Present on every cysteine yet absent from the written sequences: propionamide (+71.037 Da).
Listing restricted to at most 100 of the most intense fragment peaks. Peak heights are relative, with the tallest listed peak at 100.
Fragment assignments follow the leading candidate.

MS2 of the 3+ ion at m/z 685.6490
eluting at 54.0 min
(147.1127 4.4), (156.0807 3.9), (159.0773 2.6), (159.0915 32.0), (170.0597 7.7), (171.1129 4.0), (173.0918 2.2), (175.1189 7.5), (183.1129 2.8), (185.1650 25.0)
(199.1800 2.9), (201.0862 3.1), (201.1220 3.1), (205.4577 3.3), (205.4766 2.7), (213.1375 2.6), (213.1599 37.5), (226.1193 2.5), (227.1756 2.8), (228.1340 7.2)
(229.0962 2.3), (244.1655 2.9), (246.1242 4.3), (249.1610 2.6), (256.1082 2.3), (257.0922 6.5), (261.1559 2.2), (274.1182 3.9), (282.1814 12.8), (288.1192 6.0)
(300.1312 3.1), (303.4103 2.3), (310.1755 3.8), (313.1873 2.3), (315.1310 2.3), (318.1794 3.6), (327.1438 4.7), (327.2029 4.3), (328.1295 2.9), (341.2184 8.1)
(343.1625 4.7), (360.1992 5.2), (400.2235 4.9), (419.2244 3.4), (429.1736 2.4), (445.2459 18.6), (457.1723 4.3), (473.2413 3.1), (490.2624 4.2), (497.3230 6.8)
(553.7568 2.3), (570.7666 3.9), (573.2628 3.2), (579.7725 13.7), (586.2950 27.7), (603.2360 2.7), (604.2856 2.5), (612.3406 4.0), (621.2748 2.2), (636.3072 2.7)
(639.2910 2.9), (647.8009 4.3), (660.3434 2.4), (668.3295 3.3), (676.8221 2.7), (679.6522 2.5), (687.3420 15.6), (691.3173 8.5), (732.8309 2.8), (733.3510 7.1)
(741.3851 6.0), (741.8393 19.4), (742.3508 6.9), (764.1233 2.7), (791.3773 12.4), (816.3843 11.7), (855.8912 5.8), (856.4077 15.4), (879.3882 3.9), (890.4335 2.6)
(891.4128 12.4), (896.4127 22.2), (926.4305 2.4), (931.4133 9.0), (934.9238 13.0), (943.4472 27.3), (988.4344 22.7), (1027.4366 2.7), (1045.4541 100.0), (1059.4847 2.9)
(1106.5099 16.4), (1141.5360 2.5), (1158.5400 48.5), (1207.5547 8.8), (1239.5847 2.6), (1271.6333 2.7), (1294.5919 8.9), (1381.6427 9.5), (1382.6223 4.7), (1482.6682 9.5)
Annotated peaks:
147.1127 y1
159.0915 Imm-W
171.1129 y3²⁺
244.1655 y2
246.1242 a2
249.1610 y4²⁺
256.1082 b2-H2O
274.1182 b2
288.1192 int. SAE
327.1438 b3-H2O
341.2184 y3
497.3230 y4
553.7568 y9²⁺
573.2628 b5
604.2856 y10²⁺
612.3406 y5
639.2910 y11-NH3²⁺
647.8009 y11²⁺
679.6522 prec-H2O³⁺
691.3173 y12²⁺
732.8309 y13-H2O²⁺
741.3851 y6
741.8393 y13²⁺
791.3773 y14²⁺
855.8912 y15²⁺
856.4077 y7
891.4128 y16²⁺
926.4305 y8-NH3
931.4133 b9-H2O
934.9238 y17²⁺
943.4472 y8
1106.5099 y9
1207.5547 y10
1294.5919 y11
1381.6427 y12
1482.6682 y13
Peptide: WSAEVTSSTYSDEDRPPK
Match probability: 99%
Also possible: none in contention
PTMs: none
Precursor mass error: +1.1 ppm
Share of listed intensity explained: 35%
Protein's organism: Homo sapiens
Precursor neutral mass: 2053.925 Da
Order not shown by the fragments: none

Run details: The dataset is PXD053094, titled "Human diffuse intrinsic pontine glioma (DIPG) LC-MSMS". Taxonomy: Homo sapiens. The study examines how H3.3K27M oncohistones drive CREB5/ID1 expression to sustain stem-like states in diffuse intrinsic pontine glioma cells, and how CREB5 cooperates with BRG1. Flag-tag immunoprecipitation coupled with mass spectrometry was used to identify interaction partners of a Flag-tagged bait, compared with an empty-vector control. Recorded for this sample: material: anti-Flag immunoprecipitate from whole-cell lysate; extract: Flag affinity pull-down, SDS-PAGE gel bands. Proteins were proteolysed with trypsin. Measured on Q Exactive HF (HCD).